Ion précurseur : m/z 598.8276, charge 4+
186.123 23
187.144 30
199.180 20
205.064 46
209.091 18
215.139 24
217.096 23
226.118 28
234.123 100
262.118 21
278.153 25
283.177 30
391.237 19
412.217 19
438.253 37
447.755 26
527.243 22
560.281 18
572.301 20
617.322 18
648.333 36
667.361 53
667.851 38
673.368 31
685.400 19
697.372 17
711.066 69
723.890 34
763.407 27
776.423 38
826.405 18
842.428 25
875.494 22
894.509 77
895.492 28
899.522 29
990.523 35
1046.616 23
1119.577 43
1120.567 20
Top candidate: NFLNRTSLLTLEDVKQELMK
Reliability: 99%
Mods: none | Calculated monoisotopic mass: 2391.2832 Da | Intensity explained: 52% | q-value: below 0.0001 | From protein: ATP-dependent RNA helicase DHX29 (Dhx29, Q6PGC1) | Protein positions: 1163-1182 | Measured neutral mass: 2391.281 Da | Order not fixed by the main ion series: N1-F2, N4-L8, T10-L11, Q16-E17, M19-K20
Labelled peaks:
234.123 → a2
711.066 → y18+++
667.361 → y11++
1119.577 → y9
776.423 → y6
438.253 → y7++
648.333 → y5
990.523 → y8
723.890 → y12++
673.368 → y17+++
187.144 → int. LT-CO
278.153 → y2
215.139 → int. LT
875.494 → y7
262.118 → b2
572.301 → b10-NH3++
391.237 → y3
560.281 → y9++

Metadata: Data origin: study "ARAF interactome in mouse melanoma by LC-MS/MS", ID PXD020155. organism=Mus musculus. The enzyme used for digestion was trypsin. Acquisition: HCD on Q Exactive HF-X.